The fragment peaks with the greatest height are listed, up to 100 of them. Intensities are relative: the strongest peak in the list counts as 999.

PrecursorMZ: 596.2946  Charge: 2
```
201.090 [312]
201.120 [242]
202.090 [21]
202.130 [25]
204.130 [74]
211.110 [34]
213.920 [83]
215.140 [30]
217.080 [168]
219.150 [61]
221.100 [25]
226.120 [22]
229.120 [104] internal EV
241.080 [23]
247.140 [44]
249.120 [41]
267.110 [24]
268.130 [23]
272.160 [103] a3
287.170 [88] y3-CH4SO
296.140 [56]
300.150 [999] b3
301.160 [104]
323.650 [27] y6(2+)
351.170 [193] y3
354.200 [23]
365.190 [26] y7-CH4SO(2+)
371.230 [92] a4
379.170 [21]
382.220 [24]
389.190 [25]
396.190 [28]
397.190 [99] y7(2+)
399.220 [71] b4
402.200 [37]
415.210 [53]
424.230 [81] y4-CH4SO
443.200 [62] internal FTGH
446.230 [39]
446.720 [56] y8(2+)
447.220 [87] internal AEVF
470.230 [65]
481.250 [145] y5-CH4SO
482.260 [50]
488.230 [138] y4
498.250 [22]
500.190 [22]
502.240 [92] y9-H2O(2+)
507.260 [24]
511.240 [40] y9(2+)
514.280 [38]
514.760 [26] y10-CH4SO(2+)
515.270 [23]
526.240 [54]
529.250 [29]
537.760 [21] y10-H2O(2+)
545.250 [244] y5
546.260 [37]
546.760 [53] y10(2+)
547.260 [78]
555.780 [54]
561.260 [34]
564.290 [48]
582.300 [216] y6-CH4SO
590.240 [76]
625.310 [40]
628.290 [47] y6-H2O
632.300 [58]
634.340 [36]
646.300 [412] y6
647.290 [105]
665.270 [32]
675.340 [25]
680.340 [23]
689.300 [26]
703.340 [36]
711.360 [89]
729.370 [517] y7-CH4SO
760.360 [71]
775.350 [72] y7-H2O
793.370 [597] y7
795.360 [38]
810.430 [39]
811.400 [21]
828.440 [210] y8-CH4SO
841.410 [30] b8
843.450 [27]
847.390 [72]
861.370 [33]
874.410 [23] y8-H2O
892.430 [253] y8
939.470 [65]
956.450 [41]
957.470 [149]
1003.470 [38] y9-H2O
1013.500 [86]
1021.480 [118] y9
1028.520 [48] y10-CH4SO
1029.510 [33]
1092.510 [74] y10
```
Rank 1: VAEVFTGHM[+15.9949]GK
Confidence: 0.99
Runners-up: nothing close
Mass error: -0.6 ppm
Residues whose order the peaks leave open: M9-K11

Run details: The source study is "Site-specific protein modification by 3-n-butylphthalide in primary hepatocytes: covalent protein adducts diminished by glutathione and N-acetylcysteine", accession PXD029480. The sample was prepared from Rattus norvegicus. Digestion enzyme: trypsin. The instrument was Q Exactive HF-X.